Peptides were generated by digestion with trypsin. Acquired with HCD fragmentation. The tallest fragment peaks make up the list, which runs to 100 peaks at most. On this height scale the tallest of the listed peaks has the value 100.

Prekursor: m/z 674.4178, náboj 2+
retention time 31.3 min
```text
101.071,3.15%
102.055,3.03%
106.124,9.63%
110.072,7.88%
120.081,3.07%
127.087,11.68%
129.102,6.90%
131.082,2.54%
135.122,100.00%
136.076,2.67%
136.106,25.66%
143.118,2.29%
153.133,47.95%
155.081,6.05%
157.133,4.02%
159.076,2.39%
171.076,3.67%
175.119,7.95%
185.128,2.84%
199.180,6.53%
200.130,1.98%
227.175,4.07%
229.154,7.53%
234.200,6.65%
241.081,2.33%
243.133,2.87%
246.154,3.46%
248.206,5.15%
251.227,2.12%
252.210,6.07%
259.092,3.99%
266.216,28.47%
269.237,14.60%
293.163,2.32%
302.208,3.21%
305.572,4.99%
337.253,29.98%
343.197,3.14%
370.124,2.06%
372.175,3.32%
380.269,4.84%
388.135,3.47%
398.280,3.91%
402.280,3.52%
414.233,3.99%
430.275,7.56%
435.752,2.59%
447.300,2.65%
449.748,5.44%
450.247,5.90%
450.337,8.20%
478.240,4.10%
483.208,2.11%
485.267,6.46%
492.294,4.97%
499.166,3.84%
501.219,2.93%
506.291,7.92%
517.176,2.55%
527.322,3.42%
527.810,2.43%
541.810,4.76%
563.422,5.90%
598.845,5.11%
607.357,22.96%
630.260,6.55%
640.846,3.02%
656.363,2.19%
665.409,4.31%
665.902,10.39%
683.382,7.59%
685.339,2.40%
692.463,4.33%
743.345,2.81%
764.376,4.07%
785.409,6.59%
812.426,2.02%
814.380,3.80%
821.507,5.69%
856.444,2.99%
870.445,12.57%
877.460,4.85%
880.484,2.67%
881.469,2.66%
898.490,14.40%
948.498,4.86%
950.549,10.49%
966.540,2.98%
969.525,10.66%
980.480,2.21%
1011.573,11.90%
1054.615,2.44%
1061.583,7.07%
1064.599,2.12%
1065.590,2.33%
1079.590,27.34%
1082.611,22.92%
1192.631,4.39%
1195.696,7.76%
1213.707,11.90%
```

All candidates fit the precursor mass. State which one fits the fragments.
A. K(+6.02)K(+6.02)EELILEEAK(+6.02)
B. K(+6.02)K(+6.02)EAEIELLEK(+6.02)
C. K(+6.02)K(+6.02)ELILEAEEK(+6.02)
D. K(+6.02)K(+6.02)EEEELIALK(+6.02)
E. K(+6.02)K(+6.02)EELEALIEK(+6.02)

(D)
Ion types: b and y; matched: 10 for A, 8 for B, 8 for C, 23 for D and 10 for E.

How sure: confident, 99%
Assignments:
y1-H2O: 135.122
y1: 153.133
y3: 337.253
y2: 266.216
y9: 1079.590
y1-NH3: 136.106
y10²⁺: 607.357
b9: 1082.611
b2: 269.237
b7: 898.490
b8: 1011.573
y10: 1213.707
y8: 950.549
precursor-NH3²⁺: 665.902
y4: 450.337
b8²⁺: 506.291
b10: 1195.696
y9-H2O: 1061.583
b6: 785.409
int(LI-CO): 199.180
b2-NH3: 252.210
b7²⁺ M+1: 450.247
y5: 563.422
y7: 821.507
b7²⁺: 449.748
y2-H2O: 248.206
y10-NH3²⁺: 598.845
b3-H2O: 380.269
b9²⁺: 541.810
y6: 692.463
precursor-H2O²⁺: 665.409
int(LI): 227.175
int(IA-CO): 157.133
int(EE): 259.092
b3: 398.280
int(EEE): 388.135
b4: 527.322
int(EEL): 372.175
Imm-E: 102.055
int(EEEL): 501.219
int(EL): 243.133
int(IA): 185.128
b7-H2O: 880.484
b7-NH3: 881.469
int(EEEE): 517.176
a9: 1054.615
b9-NH3: 1065.590
int(EE-H2O): 241.081
b5: 656.363
b2-H2O: 251.227
b9-H2O: 1064.599
int(EEE-H2O): 370.124